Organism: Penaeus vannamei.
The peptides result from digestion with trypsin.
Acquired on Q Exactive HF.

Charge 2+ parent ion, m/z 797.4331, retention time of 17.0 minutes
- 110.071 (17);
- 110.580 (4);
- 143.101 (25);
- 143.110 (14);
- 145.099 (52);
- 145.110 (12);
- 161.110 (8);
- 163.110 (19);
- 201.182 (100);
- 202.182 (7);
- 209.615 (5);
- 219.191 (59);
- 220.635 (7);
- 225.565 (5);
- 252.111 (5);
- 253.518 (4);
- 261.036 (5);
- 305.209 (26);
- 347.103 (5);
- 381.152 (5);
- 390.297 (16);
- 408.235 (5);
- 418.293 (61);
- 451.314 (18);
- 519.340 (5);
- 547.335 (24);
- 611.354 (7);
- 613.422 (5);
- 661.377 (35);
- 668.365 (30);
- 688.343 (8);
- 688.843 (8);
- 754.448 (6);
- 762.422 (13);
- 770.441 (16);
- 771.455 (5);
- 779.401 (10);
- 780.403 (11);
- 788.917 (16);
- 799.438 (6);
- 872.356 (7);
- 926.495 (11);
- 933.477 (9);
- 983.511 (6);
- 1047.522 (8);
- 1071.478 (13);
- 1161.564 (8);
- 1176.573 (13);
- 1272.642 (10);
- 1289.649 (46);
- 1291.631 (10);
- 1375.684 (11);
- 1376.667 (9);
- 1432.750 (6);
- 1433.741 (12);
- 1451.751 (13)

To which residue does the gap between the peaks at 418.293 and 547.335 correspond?
Delta = 129.042; match: glutamate (E) (residue mass 129.043).

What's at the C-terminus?
Lysine (K).

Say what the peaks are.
{"451.314": "y1", "668.365": "y3", "933.477": "y5", "1047.522": "y6", "1176.573": "y7", "418.293": "b1", "547.335": "b2", "661.377": "b3", "926.495": "b5", "983.511": "b6", "779.401": "y4-NH3", "390.297": "a1", "519.340": "a2", "788.917": "precursor-NH3++", "110.071": "imm H", "305.209": "whole tag"}

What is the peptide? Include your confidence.
(itraq8)-IENHQGC(cam)K(itraq8), 99%

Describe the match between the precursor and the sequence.
That is an error of -2.4 ppm, since the calculated m/z is 797.4350.

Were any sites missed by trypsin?
Count: 0.